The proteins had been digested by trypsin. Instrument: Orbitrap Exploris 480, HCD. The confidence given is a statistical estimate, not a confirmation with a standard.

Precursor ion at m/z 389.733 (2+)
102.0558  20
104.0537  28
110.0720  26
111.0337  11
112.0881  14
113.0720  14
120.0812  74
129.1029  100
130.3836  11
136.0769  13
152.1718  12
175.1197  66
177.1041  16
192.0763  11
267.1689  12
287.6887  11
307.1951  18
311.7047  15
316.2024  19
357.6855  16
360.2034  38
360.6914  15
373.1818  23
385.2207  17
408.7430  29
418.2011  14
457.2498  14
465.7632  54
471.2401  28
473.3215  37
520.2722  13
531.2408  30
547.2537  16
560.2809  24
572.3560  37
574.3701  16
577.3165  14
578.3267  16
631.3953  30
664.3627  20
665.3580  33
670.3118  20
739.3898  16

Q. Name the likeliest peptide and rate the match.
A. FGTGKLR
Conf.: good

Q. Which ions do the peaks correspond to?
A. {"Imm-R-NH3": 112.0881, "Imm-F": 120.0812, "y1": 175.1197, "a2": 177.1041, "y5++": 287.6887, "y6-H2O++": 307.1951, "y6++": 316.2024, "y4": 473.3215, "y5": 574.3701, "y6": 631.3953}

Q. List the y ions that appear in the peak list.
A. y1, y4, y5 and y6.